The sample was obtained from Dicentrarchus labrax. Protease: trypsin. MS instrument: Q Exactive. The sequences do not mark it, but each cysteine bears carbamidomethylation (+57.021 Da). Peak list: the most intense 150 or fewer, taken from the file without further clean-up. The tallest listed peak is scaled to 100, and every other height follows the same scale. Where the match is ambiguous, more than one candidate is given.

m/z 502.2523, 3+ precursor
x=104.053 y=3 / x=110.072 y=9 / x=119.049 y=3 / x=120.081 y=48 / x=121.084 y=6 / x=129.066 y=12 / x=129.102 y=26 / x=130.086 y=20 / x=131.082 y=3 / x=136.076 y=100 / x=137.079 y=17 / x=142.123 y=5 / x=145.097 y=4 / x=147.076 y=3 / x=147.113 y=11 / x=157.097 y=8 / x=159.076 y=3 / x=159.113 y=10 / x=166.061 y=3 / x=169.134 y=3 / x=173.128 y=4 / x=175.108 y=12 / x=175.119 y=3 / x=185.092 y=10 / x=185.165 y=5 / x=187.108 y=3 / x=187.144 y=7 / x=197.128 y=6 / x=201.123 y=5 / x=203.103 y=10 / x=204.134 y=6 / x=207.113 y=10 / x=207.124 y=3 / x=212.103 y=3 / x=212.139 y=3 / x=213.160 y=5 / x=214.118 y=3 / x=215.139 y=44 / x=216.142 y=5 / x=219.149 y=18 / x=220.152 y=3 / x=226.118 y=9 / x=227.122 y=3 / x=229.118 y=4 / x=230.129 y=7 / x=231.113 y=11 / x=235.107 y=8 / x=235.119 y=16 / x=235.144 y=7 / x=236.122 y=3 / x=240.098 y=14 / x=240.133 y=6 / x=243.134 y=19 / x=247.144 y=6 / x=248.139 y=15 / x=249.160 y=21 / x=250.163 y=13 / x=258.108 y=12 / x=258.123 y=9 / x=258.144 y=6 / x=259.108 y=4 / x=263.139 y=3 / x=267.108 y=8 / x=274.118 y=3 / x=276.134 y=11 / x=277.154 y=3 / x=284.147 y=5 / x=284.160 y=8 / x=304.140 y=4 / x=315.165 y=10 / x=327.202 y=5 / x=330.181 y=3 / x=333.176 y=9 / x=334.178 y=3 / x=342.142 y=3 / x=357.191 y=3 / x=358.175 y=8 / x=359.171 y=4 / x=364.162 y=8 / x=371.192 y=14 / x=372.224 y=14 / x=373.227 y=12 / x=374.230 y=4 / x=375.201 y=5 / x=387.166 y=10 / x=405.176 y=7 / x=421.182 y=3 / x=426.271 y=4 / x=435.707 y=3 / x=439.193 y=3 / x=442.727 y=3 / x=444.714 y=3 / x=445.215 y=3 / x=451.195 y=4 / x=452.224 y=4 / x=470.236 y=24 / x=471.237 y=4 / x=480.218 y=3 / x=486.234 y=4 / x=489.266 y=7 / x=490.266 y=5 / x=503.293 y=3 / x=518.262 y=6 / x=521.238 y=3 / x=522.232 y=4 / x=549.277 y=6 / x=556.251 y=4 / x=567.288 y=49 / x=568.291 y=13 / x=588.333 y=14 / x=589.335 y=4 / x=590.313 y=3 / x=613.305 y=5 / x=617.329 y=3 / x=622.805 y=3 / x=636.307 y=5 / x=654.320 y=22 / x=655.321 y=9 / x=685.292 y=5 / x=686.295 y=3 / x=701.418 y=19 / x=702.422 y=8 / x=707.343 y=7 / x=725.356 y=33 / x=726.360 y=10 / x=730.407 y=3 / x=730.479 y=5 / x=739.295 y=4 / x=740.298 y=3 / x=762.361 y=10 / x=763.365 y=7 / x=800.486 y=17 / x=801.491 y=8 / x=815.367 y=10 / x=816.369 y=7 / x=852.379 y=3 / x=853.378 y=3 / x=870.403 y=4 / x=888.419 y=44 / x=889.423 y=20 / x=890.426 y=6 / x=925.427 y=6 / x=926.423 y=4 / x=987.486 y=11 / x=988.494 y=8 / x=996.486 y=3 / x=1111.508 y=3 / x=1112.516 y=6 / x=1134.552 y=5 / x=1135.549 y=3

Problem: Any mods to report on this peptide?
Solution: Nope.

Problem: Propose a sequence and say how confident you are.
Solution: IEQFVYASPHEGK
Estimated confidence: high

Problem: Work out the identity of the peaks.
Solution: imm Y 136.08, y5 567.29, imm F 120.08, y8 888.42, a2 215.14, y7 725.36, y1-H2O 129.10, y4 470.24, y6 654.32, y1-NH3 130.09, y8 M+1 889.42, b2 243.13, int(FV-CO) 219.15, imm Y M+1 137.08, int(PH) 235.12, int(QF-CO) 248.14, b3 371.19, int(EQ-H2O) 240.10, y5 M+1 568.29, int(EQ) 258.11, int(QF) 276.13, y9 987.49, y1 147.11, int(EQF-H2O) 387.17, int(SP) 185.09, int(YA-CO) 207.11, y7 M+1 726.36, y3-H2O 315.17, imm H 110.07, y3 333.18, y6 M+1 655.32, int(SP-CO) 157.10, y9 M+1 988.49, int(HE) 267.11, int(PHE) 364.16, int(YA) 235.11, int(VY-CO) 235.14, int(EQF) 405.18, y7-H2O 707.34, y8 M+2 890.43, y2 204.13, y5-H2O 549.28, int(FV) 247.14, b4 518.26, imm F M+1 121.08, a2 M+1 216.14, y5++ 284.15, y6-H2O 636.31, a4 490.27, y10 1134.55, int(QFV) 375.20, y8-H2O 870.40, a5 589.34, y4 M+1 471.24, int(SPHE) 451.20, y4-H2O 452.22, int(VY) 263.14, int(FV-CO) M+1 220.15, int(AS) 159.08, int(PH-CO) 207.12, y2-NH3 187.11, b5 617.33, y8++ 444.71, y8++ M+1 445.22, y10 M+1 1135.55, int(PH) M+1 236.12, int(VYA) 334.18, y8-H2O++ 435.71, y11-H2O++ 622.81, int(AS-CO) 131.08, int(PHEG) 421.18